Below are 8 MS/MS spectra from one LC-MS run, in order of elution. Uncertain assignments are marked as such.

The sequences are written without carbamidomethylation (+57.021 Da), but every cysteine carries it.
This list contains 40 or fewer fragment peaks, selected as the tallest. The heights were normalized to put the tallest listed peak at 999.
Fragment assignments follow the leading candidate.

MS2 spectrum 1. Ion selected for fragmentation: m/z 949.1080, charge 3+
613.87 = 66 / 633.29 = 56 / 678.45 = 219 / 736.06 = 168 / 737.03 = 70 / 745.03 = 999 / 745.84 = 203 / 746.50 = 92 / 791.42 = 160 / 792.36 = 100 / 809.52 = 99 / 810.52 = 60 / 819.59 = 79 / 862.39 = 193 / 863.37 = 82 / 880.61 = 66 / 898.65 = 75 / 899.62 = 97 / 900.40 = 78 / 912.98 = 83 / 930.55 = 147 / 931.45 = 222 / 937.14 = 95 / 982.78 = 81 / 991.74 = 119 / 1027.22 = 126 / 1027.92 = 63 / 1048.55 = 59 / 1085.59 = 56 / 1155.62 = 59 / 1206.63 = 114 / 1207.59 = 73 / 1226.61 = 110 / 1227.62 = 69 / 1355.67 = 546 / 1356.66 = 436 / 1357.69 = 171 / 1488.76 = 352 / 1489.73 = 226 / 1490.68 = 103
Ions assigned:
- y7+, 633.29
- y9+ +GT, 791.42
- y10+ +A, 862.39
- y12+ +SV, 1048.55
- y14+ +GT, 1206.63
- y17+ +PGQ, 1488.76
- y17++, 745.03
- y18++ +E, 809.52
- y20++ +AA, 880.61
- b11+, 1155.62
- b12+ +A, 1226.61
- b12++, 613.87
- b13+ +E, 1355.67
- b13++, 678.45
- b16++ +PGQ, 819.59
- b18++ +GT, 898.65
- b20++ +SV, 991.74
- b21++ +A, 1027.22
- y17-H2O++, 736.06
- b15-H2O++, 746.50
- b20-H2O++, 982.78
- y9+ M+1, 792.36
- y10+ M+1, 863.37
- y14+ M+1, 1207.59
- b12+ M+1, 1227.62
- b13+ M+1, 1356.66
- y17+ M+1, 1489.73
Likeliest peptide: AAQGEKDQQQAAEPGQGTSVAGTGEDAGGK isolated at M+2
Chance of being right: 0.90
Modifications: none; Cleavages seen: 9 of 29; Species: Chlamydomonas reinhardtii

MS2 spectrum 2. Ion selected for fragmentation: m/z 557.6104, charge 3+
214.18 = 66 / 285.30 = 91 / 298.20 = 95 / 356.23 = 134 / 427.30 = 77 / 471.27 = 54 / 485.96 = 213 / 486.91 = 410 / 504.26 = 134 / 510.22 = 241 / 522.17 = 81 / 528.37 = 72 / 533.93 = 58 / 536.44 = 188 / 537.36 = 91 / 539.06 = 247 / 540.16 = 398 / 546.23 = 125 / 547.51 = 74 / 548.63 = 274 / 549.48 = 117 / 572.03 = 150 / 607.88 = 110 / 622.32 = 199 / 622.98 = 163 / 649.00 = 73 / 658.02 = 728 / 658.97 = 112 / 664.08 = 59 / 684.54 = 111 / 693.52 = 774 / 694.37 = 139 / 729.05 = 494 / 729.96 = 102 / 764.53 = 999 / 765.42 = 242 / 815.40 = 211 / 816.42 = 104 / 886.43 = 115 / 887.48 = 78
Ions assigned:
- y4+, 546.23
- y8++, 485.96
- y9++ +T, 536.44
- y10++ +A, 572.03
- y11++ +T, 622.32
- y12++ +A, 658.02
- y13++ +A, 693.52
- y14++ +A, 729.05
- y15++ +A, 764.53
- y16+++ +A, 533.93
- b3+ +AAA, 214.18
- b4+ +A, 285.30
- b5+ +A, 356.23
- b6+ +A, 427.30
- y12-H2O++, 649.00
- b7-H2O+ or y15+++, 510.22
Likeliest peptide: AAAAAATATAHSEELER isolated at M+1
Chance of being right: 0.99
Modifications: none; Cleavages seen: 10 of 16; Species: Chlamydomonas reinhardtii

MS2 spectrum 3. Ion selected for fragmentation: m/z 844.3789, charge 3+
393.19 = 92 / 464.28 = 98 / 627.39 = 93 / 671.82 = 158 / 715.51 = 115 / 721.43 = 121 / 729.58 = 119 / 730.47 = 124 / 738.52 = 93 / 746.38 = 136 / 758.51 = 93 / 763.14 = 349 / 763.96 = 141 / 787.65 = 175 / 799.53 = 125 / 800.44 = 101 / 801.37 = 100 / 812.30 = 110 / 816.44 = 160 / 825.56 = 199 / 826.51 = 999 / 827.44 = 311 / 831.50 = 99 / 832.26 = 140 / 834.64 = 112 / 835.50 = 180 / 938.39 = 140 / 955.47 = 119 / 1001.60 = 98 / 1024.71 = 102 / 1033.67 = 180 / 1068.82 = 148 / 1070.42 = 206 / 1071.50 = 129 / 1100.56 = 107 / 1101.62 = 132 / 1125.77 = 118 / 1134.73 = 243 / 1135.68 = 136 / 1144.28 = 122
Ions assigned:
- y3+ +MSR, 393.19
- y4+ +A, 464.28
- y6+ +QE, 721.43
- y8+ +SM[Oxidation], 955.47
- y9+ +D, 1070.42
- y21++, 1144.28
- b9+, 1001.60
- b10+ +V, 1100.56
- b15++, 787.65
- b20++, 1068.82
- y8-NH3+, 938.39
- y9+ M+1, 1071.50
Likeliest peptide: KLTAQMQEAVGDDADSM[Oxidation]QEAMSR isolated at M+3
Chance of being right: 0.90
Modifications: oxidation on M17; Cleavages seen: 8 of 22; Species: Chlamydomonas reinhardtii

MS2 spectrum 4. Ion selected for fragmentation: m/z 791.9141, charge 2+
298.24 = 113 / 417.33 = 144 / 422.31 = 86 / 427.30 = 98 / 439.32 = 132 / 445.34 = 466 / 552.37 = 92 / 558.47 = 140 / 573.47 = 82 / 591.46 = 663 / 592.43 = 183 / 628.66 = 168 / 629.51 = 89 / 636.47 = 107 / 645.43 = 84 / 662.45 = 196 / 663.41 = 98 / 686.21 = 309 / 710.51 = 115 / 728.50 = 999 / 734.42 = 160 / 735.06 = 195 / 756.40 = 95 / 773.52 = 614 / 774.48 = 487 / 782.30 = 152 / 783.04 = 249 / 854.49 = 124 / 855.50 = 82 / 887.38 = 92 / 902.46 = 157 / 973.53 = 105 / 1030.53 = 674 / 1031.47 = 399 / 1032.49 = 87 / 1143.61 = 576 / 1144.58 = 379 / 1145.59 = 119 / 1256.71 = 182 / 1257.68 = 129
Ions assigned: nothing assigned
Likeliest peptide: not identified

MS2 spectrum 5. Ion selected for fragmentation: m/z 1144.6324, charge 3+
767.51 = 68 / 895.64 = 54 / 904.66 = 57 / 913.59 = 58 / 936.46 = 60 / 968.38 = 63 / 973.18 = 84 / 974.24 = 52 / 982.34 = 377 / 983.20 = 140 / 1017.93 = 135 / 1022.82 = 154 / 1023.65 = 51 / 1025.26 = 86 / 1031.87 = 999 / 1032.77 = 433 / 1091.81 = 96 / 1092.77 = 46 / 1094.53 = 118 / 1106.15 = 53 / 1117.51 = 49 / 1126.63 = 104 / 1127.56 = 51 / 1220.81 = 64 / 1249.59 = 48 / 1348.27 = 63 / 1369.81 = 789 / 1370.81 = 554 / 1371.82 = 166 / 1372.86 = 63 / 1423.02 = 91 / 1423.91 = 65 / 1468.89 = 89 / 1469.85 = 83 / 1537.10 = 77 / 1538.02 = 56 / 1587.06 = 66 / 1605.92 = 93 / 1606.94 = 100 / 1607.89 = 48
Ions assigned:
- y13+, 1369.81
- y14+ +V, 1468.89
- y15+ +H, 1605.92
- y20++, 1106.15
- b7+, 767.51
- b8+ +K, 895.64
- b16++, 913.59
- b17++ +H, 982.34
- b18++ +V, 1031.87
- b26++, 1423.02
- b28++ +LD, 1537.10
- b28+++, 1025.26
- y11-NH3+, 1126.63
- b17-H2O++, 973.18
- b18-H2O++, 1022.82
- y11-NH3+ M+1, 1127.56
- y13+ M+1, 1370.81
- y14+ M+1, 1469.85
- y15+ M+1, 1606.94
Likeliest peptide: ATVRPLEKPLDELYTVHVPEGLTAVDLDVIK isolated at M+1
Chance of being right: 0.90
Modifications: none; Cleavages seen: 8 of 30; Species: Chlamydomonas reinhardtii

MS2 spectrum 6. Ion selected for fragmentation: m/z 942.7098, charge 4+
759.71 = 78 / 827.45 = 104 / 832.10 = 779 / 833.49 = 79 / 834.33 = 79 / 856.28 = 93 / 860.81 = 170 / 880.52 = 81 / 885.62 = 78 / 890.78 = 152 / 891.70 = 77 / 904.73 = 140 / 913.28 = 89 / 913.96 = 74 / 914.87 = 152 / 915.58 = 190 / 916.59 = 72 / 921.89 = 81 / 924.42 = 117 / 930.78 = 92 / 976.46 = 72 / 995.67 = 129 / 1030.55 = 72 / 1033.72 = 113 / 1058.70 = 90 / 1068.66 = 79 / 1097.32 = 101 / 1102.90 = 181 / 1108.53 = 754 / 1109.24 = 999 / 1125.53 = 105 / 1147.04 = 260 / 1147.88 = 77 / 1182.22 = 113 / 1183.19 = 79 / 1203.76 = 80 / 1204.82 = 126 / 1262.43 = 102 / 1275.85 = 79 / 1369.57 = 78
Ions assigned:
- y11+, 1203.76
- y14++ +GKE, 759.71
- y16++ +DF, 890.78
- y21++, 1204.82
- y22++ +D, 1262.43
- y24++ +TL, 1369.57
- y24+++, 913.28
- y30+++, 1108.53
Likeliest peptide: IDVDPENGGMTLDTDWIIDFGKEPEGPVLAHEVR isolated at M+3
Chance of being right: 0.55
Runners-up: IDVDPEN[Deamidated]GGMTLDTDWIIDFGKEPEGPVLAHEVR isolated at M+2 - 0.05

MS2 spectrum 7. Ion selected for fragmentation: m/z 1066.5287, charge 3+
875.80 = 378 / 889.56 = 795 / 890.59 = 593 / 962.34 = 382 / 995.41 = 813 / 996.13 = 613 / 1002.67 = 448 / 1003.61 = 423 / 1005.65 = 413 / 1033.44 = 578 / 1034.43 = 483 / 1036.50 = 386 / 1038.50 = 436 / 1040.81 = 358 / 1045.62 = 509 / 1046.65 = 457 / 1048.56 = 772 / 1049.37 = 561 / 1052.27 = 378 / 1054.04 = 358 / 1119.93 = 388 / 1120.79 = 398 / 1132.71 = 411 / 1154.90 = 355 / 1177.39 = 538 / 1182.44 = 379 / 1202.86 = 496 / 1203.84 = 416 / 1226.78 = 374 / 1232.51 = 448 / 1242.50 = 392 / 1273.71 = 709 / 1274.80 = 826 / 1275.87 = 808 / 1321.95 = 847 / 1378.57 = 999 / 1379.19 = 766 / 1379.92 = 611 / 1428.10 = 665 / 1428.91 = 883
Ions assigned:
- y8+, 889.56
- y9+ +L, 1002.67
- y11+ +AE, 1202.86
- y12+ +A, 1273.71
- y22++, 1242.50
- y25++ +NGT, 1378.57
- y26++ +V, 1428.10
- b23++, 1182.44
- y11+ M+1, 1203.84
Likeliest peptide: GPGEVNGTMIIEQVMEHVAAELGVNPEAFR isolated at M+3
Chance of being right: 0.20
Runners-up: GPGEVNGTMIIEQVMEHVAAELGVN[Deamidated]PEAFR isolated at M+2 - 0.15; GPGEVN[Deamidated]GTMIIEQVMEHVAAELGVNPEAFR isolated at M+2 - 0.10

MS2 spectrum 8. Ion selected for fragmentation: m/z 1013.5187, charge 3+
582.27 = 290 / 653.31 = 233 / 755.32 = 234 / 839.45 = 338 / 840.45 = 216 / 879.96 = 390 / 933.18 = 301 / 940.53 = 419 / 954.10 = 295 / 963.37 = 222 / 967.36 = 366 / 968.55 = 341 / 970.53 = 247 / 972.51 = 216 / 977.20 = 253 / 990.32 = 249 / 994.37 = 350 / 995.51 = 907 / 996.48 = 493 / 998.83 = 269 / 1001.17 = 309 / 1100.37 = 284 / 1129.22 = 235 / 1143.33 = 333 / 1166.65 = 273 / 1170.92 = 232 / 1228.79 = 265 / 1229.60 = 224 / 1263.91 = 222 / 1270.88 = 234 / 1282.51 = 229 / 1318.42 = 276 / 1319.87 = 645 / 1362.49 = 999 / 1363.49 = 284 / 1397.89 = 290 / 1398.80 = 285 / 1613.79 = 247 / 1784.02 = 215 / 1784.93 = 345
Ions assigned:
- y6+, 582.27
- y7+ +A, 653.31
- y9+ +GE, 839.45
- y11+ +GA, 967.36
- y20++, 940.53
- y27++, 1318.42
- b14+, 1613.79
- b16+ +GL, 1784.02
- b21++, 1100.37
- b24++ +GEA, 1228.79
- b27++ +PAV, 1362.49
- b28++ +A, 1397.89
- y9+ M+1, 840.45
Likeliest peptide: LCEVLTELAEDIVQGLAESGAGEAPAVAPK isolated at M+1
Chance of being right: 0.90
Modifications: only the fixed ones; Cleavages seen: 10 of 29; Species: Chlamydomonas reinhardtii

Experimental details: Species: Chlamydomonas reinhardtii. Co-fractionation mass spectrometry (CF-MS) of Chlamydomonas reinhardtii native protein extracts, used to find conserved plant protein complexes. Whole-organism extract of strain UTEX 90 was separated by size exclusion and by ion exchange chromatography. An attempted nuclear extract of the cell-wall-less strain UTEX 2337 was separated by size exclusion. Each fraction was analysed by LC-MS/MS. The sample: run type: fraction series; material: whole cells; fraction: 50. Enzyme: trypsin. These are CID spectra. MS2 resolution: low (0.5 m/z tolerance).